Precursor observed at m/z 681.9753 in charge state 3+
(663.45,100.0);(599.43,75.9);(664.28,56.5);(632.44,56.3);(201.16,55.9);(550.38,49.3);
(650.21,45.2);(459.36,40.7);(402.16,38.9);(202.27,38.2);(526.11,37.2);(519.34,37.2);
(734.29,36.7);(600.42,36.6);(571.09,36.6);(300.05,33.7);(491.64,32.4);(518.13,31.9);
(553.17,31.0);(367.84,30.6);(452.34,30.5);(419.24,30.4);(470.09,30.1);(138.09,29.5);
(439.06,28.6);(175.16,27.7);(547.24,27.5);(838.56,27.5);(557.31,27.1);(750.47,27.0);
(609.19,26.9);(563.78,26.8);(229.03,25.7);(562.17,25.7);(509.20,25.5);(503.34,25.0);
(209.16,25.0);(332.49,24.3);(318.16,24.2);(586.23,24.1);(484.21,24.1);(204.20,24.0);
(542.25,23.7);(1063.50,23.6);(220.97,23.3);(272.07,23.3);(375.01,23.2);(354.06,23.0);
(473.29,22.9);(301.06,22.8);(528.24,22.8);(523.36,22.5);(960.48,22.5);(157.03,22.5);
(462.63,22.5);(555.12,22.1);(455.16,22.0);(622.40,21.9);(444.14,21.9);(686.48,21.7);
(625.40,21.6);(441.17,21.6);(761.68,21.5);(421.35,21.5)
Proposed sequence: no reliable match
Precursor neutral mass: 2042.904 Da

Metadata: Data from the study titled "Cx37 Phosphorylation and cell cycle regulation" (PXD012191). The origin of the sample is Mus musculus. The study maps phosphorylation sites on connexin 37 that regulate growth arrest, proliferation or death. Rat insulinoma cells inducibly expressing mouse Cx37 were induced with doxycycline for 24 h, left untreated or treated with a PKC activator (phorbol ester) or a PKC inhibitor (bisindolylmaleimide), and Cx37 was immunoprecipitated for phosphosite mapping. The sample: strain: iRin37-WT (rat insulinoma cell line); material: cells, immunoprecipitated Cx37 gel band; genotype: doxycycline-inducible wild type Cx37; time: 24 h doxycycline induction; extract: Cx37 immunoprecipitation, in-gel trypsin digest. The measurements were made on Orbitrap Fusion Lumos. The fragment scans are low resolution (about ±0.5 m/z).